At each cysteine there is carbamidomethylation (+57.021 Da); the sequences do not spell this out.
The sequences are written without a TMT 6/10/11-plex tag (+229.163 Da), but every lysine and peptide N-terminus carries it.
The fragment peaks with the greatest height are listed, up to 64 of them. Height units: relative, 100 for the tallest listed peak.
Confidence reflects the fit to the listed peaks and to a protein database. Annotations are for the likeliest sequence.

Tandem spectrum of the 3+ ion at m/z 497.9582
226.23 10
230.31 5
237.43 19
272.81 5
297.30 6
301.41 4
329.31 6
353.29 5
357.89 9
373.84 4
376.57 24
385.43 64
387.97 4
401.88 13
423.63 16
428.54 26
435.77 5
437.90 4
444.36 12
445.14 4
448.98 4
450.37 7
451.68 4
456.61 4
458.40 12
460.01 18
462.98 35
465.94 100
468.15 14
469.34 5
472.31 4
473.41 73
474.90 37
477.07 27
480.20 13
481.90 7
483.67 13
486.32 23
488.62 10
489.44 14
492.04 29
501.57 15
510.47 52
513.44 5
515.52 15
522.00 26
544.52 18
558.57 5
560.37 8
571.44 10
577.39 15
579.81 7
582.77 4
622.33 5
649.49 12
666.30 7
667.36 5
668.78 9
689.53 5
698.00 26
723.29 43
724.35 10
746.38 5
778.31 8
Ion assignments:
  473.41 y2 +PK
  237.43 y2(2+)
  544.52 y3 +A
  385.43 y5(2+) +PQ
  622.33 b4
  723.29 b5 +T
  474.90 b7(2+) +PQ
  510.47 b8(2+) +A
  401.88 b6-H2O(2+)
  465.94 b7-H2O(2+)
  501.57 b8-H2O(2+)
  724.35 b5 iso1
Peptide: GATYTPQAPK - 98%
Calculated monoisotopic mass: 1490.8499 Da | Precursor error: +1.9 ppm | Cleavages seen: 4 of 9 | From protein: Pleckstrin homology domain-containing family O member 1 (PLEKHO1, Q53GL0) | Location: 250-259 | Organism: Homo sapiens | Observed mass: 1490.853 Da

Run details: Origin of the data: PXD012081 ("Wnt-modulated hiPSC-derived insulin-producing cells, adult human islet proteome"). Sampled organism(s): Homo sapiens. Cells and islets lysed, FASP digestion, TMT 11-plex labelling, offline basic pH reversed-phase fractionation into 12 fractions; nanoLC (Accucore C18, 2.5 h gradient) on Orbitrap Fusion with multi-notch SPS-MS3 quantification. Sample details: run type: fraction series; material: hiPSC-derived pancreatic endocrine cells and adult pancreatic islets (mixed in TMT pool); extract: basic pH reversed-phase peptide fraction. Digestion of the proteins employed trypsin. Measured on Orbitrap Fusion (CID). Fragment masses are of low resolution, good to about 0.5 m/z.